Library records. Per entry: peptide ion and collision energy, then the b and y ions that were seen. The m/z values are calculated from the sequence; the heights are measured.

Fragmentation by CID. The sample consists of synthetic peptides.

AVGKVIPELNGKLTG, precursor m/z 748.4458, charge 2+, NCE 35
356.229 58 b4+
418.266 19 y4+
454.284 96 b9++
455.298 192 b5+
475.287 77 y5+
539.816 19 b11++
568.382 692 b6+
589.330 77 y6+
603.864 38 b12++
634.882 173 y12++
660.406 403 b13++
663.393 211 y13++
665.434 58 b7+
702.414 154 y7+
710.930 403 b14++
712.927 115 y14++
794.477 58 b8+
831.457 38 y8+
907.561 77 b9+
928.510 999 y9+
1021.604 58 b10+
1041.594 269 y10+
1078.625 38 b11+
1140.662 135 y11+
1206.720 58 b12+
1325.779 19 y13+

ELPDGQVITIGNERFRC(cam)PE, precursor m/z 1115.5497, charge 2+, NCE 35
708.313 20 y5+
864.414 40 y6+
888.446 999 y15++
913.481 20 b16++
945.960 20 y16++
993.457 20 y7+
994.486 50 y17++
1042.023 20 b18++
1051.028 80 y18++

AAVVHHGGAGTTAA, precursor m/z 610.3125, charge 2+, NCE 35
242.150 60 b3+
262.140 20 y3+
341.218 40 b4+
400.712 30 b9++
420.209 30 y5+
429.222 20 b10++
478.277 50 b5+
479.746 150 b11++
489.741 50 y11++
491.246 30 y6+
530.270 320 b12++
539.275 80 y12++
548.267 100 y7+
565.789 999 b13++
574.794 130 y13++
672.358 10 b7+
729.379 40 b8+
742.348 70 y9+
800.416 150 b9+
857.438 60 b10+
879.407 180 y10+
958.485 80 b11+
978.475 80 y11+

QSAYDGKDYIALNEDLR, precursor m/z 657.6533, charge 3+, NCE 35
287.135 27 b3+
288.203 580 y2+
323.661 27 y5++
380.203 54 y6++
403.230 95 y3+
415.722 67 y7++
433.188 40 b8++
450.198 27 b4+
472.264 54 y8++
514.720 54 b9++
532.273 216 y4+
553.796 67 y9++
565.225 135 b5+
571.262 67 b10++
606.780 122 b11++
611.309 27 y10++
622.247 40 b6+
646.315 999 y5+
663.322 27 b12++
675.357 13 y11++
703.867 405 y12++
720.344 67 b13++
750.342 13 b7+
759.400 486 y6+
761.381 175 y13++
784.865 40 b14++
830.437 635 y7+
842.378 364 b15++
878.431 270 y15++
898.921 40 b16++
921.947 40 y16++
943.521 81 y8+
1028.432 27 b9+
1106.584 40 y9+
1141.516 40 b10+
1212.553 27 b11+

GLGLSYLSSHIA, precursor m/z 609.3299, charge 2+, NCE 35
203.139 50 y2+
228.134 130 b3+
314.177 50 y6++
340.198 90 y3+
341.218 180 b4+
395.708 10 y7++
427.230 210 y4+
428.250 200 b5+
439.224 30 y8++
495.766 320 y9++
508.264 949 b10++
514.262 829 y5+
524.277 160 y10++
564.806 450 b11++
580.819 120 y11++
591.314 699 b6+
627.346 430 y6+
704.398 460 b7+
790.409 579 y7+
791.430 370 b8+
877.441 999 y8+
878.462 420 b9+
990.525 100 y9+
1015.521 599 b10+
1047.547 270 y10+

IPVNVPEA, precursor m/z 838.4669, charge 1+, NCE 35
310.213 20 b3+
316.150 120 y3+
415.219 20 y4+
424.255 120 b4+
523.324 999 b5+
529.262 20 y5+
620.377 20 b6+
725.383 40 y7+
749.419 70 b7+

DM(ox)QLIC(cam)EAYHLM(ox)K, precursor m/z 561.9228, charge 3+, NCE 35
263.070 178 b2+
294.148 36 y2+
389.699 54 y6++
391.128 178 b3+
407.232 36 y3+
454.221 71 y7++
504.212 357 b4+
534.236 999 y8++
544.291 392 y4+
590.778 999 y9++
617.296 143 b5+
639.268 71 b10++
647.320 928 y10++
695.810 36 b11++
707.354 125 y5+
711.349 767 y11++
769.328 89 b12++
777.327 89 b6+
778.392 125 y6+
784.867 18 y12++
907.434 54 y7+
977.407 54 b8+
1067.465 36 y8+

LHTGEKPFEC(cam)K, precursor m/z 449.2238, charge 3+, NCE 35
251.150 320 b2+
307.143 120 y2+
340.657 370 y5++
352.198 30 b3+
404.705 30 y6++
436.186 20 y3+
497.737 190 y8++
520.264 100 b9++
538.262 30 b5+
548.261 999 y9++
583.254 40 y4+
600.279 80 b10++
616.790 60 y10++
666.357 30 b6+
680.307 160 y5+
808.402 10 y6+

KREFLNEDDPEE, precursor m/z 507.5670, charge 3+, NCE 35
148.060 20 y1+
459.246 60 b7++
574.273 100 b9++
622.799 50 b10++
687.320 999 b11++

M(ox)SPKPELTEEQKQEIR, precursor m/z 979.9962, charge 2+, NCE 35
288.203 30 y2+
332.127 20 b3+
417.246 30 y3+
545.304 80 y4+
580.799 10 y9++
637.341 20 y10++
673.399 50 y5+
686.318 20 b6+
750.389 470 y12++
799.402 30 b7+
801.458 120 y6+
814.436 50 y13++
836.398 20 b14++
862.963 999 y14++
906.479 70 y15++
930.500 380 y7+
1029.492 40 b9+
1059.543 130 y8+
1158.535 40 b10+
1160.591 130 y9+
1273.675 130 y10+
1402.717 40 y11+
1414.688 50 b12+
1499.770 909 y12+
1627.865 20 y13+
1671.789 50 b14+
1724.918 10 y14+
1784.874 40 b15+

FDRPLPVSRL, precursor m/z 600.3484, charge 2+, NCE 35
263.103 20 b2+
363.700 10 b6++
391.250 30 y7++
413.235 230 b7++
419.204 170 b3+
469.301 999 y8++
526.814 30 y9++
534.801 270 b9++
571.356 120 y5+
629.341 50 b5+
684.440 20 y6+
781.493 330 y7+
825.462 60 b7+
912.494 30 b8+

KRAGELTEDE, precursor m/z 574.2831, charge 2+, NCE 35
263.087 80 y2+
285.203 20 b2+
328.198 20 b6++
356.240 20 b3+
378.722 30 b7++
392.130 20 y3+
413.262 10 b4+
443.243 120 b8++
493.178 70 y4+
500.757 999 b9++
510.236 130 y9++
542.305 110 b5+
606.262 20 y5+
655.389 240 b6+
756.436 70 b7+
863.363 20 y8+
885.479 140 b8+
1000.506 40 b9+
1019.464 30 y9+

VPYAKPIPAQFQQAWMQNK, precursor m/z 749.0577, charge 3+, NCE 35
260.631 30 y4++
261.156 210 y2+
353.671 20 y5++
360.192 50 b3+
385.234 10 b7++
389.214 220 y3+
431.229 80 b4+
433.760 20 b8++
453.219 50 y7++
469.279 90 b9++
517.248 40 y8++
520.255 769 y4+
533.308 330 b10++
559.324 120 b5+
590.782 290 y9++
606.842 230 b11++
654.811 80 y10++
656.377 40 b6+
670.872 789 b12++
690.330 50 y11++
706.334 999 y5+
734.901 350 b13++
738.856 320 y12++
769.461 490 b7+
770.420 839 b14++
777.371 849 y6+
795.398 30 y13++
843.925 140 y14++
863.459 699 b15++
866.513 30 b8+
905.430 689 y7+
907.972 180 y15++
928.979 529 b16++
937.551 230 b9+
943.491 260 y16++
993.009 240 b17++
1025.022 829 y17++
1033.488 310 y8+
1050.030 400 b18++
1065.609 340 b10+
1073.549 180 y18++
1180.557 310 y9+
1212.678 120 b11+
1308.615 30 y10+
1340.736 60 b12+
1379.652 10 y11+
1476.705 10 y12+